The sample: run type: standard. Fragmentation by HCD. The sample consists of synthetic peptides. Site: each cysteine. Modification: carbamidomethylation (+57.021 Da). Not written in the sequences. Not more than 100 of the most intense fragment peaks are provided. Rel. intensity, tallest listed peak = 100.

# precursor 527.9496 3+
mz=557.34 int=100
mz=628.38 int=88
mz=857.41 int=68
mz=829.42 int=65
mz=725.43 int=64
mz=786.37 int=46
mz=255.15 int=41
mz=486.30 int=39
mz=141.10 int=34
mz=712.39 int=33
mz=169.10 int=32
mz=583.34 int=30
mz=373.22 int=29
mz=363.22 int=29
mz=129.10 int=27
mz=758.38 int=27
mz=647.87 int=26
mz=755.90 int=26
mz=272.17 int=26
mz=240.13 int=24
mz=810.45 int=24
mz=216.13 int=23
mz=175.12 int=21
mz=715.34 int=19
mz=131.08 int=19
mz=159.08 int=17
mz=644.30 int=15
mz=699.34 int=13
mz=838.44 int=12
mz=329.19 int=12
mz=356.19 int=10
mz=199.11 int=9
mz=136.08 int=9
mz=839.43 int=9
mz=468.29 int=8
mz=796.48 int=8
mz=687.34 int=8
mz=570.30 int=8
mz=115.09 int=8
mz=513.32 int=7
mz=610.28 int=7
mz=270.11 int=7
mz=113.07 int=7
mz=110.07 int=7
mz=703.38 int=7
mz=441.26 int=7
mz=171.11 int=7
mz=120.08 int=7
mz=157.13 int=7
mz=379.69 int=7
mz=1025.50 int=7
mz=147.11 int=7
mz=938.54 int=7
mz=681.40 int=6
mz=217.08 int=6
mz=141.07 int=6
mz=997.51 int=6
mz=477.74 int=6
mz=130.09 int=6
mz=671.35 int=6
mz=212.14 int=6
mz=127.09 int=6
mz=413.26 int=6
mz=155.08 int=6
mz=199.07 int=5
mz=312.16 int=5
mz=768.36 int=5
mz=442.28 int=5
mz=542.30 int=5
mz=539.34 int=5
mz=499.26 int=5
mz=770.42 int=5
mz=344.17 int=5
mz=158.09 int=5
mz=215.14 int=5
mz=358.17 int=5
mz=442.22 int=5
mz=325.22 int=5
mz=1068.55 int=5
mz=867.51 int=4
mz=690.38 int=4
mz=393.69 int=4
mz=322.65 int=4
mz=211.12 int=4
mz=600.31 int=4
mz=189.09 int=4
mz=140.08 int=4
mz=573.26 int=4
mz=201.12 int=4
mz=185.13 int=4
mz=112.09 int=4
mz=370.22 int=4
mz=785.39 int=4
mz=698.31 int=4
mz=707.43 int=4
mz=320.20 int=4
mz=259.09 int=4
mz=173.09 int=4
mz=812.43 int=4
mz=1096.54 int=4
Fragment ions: 175.12 y1 | 272.17 y2 | 373.22 y3 | 486.30 y4 | 557.34 y5 | 628.38 y6 | 725.43 y7 | 363.22 y7++ | 938.54 y10 | 583.34 y12++ | 647.87 y13++ | 712.39 y14++ | 755.90 y15++ | 159.08 b2 | 644.30 b6 | 322.65 b6++ | 715.34 b7 | 358.17 b7++ | 786.37 b8 | 393.69 b8++ | 857.41 b9 | 477.74 b10++ | 1025.50 b11 | 1096.54 b12 | 158.09 y1-NH3 | 255.15 y2-NH3 | 356.19 y3-NH3 | 468.29 y4-H2O | 707.43 y7-H2O | 703.38 y14-H2O++ | 141.07 b2-H2O | 270.11 b3-H2O | 698.31 b7-NH3 | 768.36 b8-H2O | 131.08 a2 | 687.34 a7 | 758.38 a8 | 829.42 a9 | 997.51 a11 | 1068.55 a12 | 141.10 AP-CO internal | 157.13 AL-CO internal | 169.10 AP internal | 171.11 TP-CO internal | 185.13 AL internal | 189.09 SE-CO internal | 199.07 SE-H2O internal | 199.11 TP internal | 215.14 LT internal | 217.08 SE internal | 240.13 AAP internal | 259.09 EE internal | 370.22 ARAA internal | 112.09 imm. R-NH3
Assignment: ASEEARAAAPAALTPR
Confidence in the match: very high
Alternative assignments: none close
Calculated mass: 1580.8271 Da
Mass error: -0.1 ppm
Matched intensity: 76%
Bond coverage: 14 of 15
Observed mass: 1580.827 Da
Order not fixed by the main ion series: A5-R6